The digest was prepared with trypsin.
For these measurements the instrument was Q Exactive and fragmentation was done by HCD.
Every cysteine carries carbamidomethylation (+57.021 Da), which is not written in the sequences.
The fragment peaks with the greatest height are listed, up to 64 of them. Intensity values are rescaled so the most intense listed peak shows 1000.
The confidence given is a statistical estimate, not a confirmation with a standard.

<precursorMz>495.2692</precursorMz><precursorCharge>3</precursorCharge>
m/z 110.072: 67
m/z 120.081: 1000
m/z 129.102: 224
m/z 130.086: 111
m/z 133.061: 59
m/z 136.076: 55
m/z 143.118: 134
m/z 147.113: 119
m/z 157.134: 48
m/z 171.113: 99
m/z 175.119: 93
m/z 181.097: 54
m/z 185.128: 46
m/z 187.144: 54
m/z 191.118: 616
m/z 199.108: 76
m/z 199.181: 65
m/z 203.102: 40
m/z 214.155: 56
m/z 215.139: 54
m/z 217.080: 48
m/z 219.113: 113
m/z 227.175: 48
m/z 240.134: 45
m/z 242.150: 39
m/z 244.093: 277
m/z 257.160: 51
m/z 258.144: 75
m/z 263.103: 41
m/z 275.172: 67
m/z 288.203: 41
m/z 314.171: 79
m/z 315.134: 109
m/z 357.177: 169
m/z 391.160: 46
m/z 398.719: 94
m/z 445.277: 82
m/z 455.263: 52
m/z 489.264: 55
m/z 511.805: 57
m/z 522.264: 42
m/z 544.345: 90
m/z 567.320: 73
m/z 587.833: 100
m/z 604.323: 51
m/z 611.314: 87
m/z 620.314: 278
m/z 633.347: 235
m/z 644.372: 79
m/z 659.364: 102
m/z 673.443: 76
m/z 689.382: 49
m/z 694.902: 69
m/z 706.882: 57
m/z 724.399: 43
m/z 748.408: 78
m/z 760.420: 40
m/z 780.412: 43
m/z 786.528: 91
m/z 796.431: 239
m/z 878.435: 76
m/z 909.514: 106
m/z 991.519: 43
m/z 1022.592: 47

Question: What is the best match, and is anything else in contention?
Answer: AFDQLIHDVGIQK (confident, 99%)

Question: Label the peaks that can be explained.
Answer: 120.081 = F immonium, 191.118 = a2+, 244.093 = internal DQ, 796.431 = y7+, 633.347 = y11++, 129.102 = y1-H2O+, 357.177 = internal DQL, 143.118 = internal GI-CO, 147.113 = y1+, 219.113 = b2+, 130.086 = y1-NH3+, 909.514 = y8+, 171.113 = internal GI, 398.719 = y7++, 544.345 = y5+, 445.277 = y4+, 258.144 = y2-NH3+, 567.320 = y10-NH3++, 110.072 = H immonium, 275.172 = y2+, 199.181 = internal LI-CO, 511.805 = y9++, 706.882 = y12++, 214.155 = internal QL-CO, 489.264 = prec-H2O+++, 455.263 = y8++, 257.160 = y2-H2O+, 227.175 = internal LI, 1022.592 = y9+, 391.160 = internal FDQ, 263.103 = internal FD, 242.150 = internal QL

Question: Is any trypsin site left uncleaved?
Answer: No site was missed.